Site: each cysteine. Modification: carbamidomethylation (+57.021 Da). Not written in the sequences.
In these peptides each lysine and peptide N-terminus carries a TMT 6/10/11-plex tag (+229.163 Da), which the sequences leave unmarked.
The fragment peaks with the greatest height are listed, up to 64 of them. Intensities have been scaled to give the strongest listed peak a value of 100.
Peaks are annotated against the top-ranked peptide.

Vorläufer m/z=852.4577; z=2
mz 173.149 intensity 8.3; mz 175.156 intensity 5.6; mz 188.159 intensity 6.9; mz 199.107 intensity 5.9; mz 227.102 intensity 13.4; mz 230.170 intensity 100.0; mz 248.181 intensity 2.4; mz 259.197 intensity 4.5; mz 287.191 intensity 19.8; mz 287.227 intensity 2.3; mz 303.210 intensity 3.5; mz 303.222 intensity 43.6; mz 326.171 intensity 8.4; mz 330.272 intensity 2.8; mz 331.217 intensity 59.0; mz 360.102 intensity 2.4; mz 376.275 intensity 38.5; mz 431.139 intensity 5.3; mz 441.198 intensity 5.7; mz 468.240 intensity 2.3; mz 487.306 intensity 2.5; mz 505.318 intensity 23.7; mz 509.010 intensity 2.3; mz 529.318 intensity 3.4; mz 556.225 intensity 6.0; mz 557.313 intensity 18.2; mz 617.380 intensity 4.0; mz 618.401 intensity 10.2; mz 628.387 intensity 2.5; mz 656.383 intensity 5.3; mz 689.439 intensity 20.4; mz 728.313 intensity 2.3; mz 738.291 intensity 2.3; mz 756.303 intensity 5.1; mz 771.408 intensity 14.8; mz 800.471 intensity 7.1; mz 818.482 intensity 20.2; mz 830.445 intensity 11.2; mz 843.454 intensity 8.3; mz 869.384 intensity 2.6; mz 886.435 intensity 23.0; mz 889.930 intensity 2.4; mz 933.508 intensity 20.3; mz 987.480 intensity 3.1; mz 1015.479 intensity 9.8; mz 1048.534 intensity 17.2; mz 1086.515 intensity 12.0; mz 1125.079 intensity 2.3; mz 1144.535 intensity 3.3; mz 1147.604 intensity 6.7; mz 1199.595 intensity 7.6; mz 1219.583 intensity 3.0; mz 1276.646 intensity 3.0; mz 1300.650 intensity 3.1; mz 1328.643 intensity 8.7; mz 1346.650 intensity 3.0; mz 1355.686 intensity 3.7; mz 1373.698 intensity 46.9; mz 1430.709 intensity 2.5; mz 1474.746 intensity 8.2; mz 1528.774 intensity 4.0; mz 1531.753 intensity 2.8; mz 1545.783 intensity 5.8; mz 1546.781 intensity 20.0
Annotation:
  199.107 PE-CO internal
  227.102 PE internal
  230.170 intact tag
  303.222 a1
  326.171 PEV internal
  331.217 b1
  360.102 DDE internal
  376.275 y1
  431.139 DDEA internal
  441.198 PEVD internal
  487.306 y2-H2O
  505.318 y2
  529.318 a3
  556.225 PEVDD internal
  557.313 b3
  618.401 y3
  628.387 a4
  656.383 b4
  689.439 y4
  771.408 b5
  800.471 y5-H2O
  818.482 y5
  843.454 p-H2O++
  886.435 b6
  933.508 y6
  987.480 a7
  1015.479 b7
  1048.534 y7
  1086.515 b8
  1147.604 y8
  1199.595 b9
  1276.646 y9
  1300.650 a10
  1328.643 b10
  1355.686 y10-H2O
  1373.698 y10
Peptide: TPEVDDEALEK (confident, 99%)
Chemical formula: C68[13C]8H124N14[15N]2O27; Precursor mass error: -1.3 ppm; Explained intensity: 80%; Precursor neutral mass: 1702.901 Da; Residues the ladder does not order: none

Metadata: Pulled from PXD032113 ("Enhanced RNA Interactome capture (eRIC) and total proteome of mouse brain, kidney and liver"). Sampled organism(s): Mus musculus. Sample details: strain: C57BL/6J; genotype: wild type. The protease here was trypsin. Recorded on Orbitrap Fusion Lumos.